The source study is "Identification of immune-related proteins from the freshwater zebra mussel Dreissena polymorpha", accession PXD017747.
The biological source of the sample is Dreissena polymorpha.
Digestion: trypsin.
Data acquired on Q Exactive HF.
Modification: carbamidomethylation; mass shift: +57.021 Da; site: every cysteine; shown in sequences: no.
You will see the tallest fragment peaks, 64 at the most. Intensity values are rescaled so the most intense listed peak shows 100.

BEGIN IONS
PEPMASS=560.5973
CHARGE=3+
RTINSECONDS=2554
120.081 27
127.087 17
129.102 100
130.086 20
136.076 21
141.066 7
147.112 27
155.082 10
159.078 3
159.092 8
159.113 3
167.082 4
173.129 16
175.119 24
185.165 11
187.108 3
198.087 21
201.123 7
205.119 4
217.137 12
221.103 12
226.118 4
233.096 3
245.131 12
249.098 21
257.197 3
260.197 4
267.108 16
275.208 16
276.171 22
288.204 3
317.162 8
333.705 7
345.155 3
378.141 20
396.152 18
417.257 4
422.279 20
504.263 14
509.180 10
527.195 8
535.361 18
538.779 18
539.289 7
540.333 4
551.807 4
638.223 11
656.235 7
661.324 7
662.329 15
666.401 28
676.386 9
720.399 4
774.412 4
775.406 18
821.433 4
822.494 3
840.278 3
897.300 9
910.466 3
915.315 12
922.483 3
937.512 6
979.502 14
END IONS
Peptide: EHEMESDGVMLFKK - 99%
Formula: C72H114N18O24S2 | Calculated mass: 1678.7695 Da | Share of listed intensity explained: 60% | Bonds covered: 12 of 13 | From protein: Protein disulfide-isomerase (DPMN_032325, A0A9D4M3R1) | Position in protein: 192-205 | Measured neutral mass: 1678.770 Da
Fragment assignments: 120.081 imm(F), 129.102 y1-H2O, 130.086 y1-NH3, 147.112 y1, 217.137 internal-ML-CO, 245.131 internal-ML, 249.098 b2-H2O, 257.197 y2-H2O, 267.108 b2, 275.208 y2, 276.171 internal-FK, 333.705 y5++, 378.141 b3-H2O, 396.152 b3, 422.279 y3, 504.263 y9-NH3++, 509.180 b4-H2O, 527.195 b4, 535.361 y4, 638.223 b5-H2O, 656.235 b5, 666.401 y5, 822.494 y7, 840.278 b7-H2O, 897.300 b8-H2O, 915.315 b8, 937.512 y8